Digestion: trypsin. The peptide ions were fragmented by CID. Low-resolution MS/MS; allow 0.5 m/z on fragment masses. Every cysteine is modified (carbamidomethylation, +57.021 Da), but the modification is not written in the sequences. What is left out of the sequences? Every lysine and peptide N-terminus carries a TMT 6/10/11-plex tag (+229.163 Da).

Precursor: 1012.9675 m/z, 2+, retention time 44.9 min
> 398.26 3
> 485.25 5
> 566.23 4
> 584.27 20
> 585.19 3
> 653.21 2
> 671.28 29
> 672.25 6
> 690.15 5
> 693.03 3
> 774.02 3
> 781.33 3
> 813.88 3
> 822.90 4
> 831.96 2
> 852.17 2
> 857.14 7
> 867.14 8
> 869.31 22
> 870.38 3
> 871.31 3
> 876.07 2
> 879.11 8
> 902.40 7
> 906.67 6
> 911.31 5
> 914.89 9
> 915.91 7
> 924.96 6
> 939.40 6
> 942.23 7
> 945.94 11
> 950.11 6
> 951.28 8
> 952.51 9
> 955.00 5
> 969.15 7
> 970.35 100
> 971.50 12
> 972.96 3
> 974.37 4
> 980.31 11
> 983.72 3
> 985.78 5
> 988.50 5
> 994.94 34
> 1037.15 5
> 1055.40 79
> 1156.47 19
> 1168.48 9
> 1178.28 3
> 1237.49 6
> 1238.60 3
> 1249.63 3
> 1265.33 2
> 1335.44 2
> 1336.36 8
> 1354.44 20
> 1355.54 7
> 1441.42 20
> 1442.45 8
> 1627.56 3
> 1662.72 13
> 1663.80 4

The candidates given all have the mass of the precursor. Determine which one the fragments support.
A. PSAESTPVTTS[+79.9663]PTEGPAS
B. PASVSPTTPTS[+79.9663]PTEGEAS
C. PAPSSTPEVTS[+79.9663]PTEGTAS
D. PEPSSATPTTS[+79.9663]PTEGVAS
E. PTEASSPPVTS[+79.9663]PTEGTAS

The answer is PASVSPTTPTS[+79.9663]PTEGEAS, option B. b and y ions matched to peaks: 1 for A, 16 for B, 3 for C, 0 for D and 0 for E.

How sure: 0.90
Lower-ranked matches: PASVSPTTPTSPT[+79.9663]EGEAS 0.10
Ions assigned for the leading candidate: b2 at 398.26, b3 at 485.25, b4-18 at 566.23, b4 at 584.27, b4+i at 585.19, b5-18 at 653.21, b5 at 671.28, y7 at 690.15, y8 at 857.14, b7 at 869.31, b7+i at 870.38, b8-18 at 952.51, b8 at 970.35, b8+i at 971.50, y10-18 at 1037.15, y10 at 1055.40, y11 at 1156.47, b10 at 1168.48, b11-98 at 1237.49, b11-98+i at 1238.60, b11 at 1335.44, y13-18 at 1336.36, y13 at 1354.44, y13+i at 1355.54, y14 at 1441.42, y16 at 1627.56, b14 at 1662.72, b14+i at 1663.80